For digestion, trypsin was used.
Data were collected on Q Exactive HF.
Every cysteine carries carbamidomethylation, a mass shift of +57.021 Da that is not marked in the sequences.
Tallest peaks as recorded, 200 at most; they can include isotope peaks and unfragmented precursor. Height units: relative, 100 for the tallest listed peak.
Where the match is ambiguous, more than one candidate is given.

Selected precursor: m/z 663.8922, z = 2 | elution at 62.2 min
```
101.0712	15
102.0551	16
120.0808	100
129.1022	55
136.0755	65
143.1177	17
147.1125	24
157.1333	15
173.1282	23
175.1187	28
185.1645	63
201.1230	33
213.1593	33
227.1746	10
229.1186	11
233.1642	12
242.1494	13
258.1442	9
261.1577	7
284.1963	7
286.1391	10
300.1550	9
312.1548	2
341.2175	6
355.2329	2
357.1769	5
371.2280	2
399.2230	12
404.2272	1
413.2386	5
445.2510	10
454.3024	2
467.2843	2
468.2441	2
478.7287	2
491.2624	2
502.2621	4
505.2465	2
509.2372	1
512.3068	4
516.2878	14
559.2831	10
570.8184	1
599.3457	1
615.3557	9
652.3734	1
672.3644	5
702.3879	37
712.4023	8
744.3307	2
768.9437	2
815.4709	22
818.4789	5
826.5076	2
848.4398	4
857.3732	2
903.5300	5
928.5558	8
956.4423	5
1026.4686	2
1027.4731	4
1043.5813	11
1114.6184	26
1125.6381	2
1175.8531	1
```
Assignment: LVADLLSVAGVNR
Certainty: very strong
Modifications: none | Monoisotopic mass: 1325.7667 Da | Backbone bonds with an ion: 9 of 12 | Neutral mass: 1325.770 Da | Residues the ladder does not order: L1-V2, G10-N12
Assigned peaks:
m/z 175.1187: y1
m/z 445.2510: y4
m/z 516.2878: y5
m/z 615.3557: y6
m/z 702.3879: y7
m/z 815.4709: y8
m/z 928.5558: y9
m/z 1043.5813: y10
m/z 1114.6184: y11
m/z 213.1593: b2
m/z 284.1963: b3
m/z 399.2230: b4
m/z 512.3068: b5
m/z 185.1645: a2
m/z 371.2280: a4
m/z 258.1442: int SVA
m/z 286.1391: int VAD
m/z 300.1550: int ADL
m/z 413.2386: int ADLL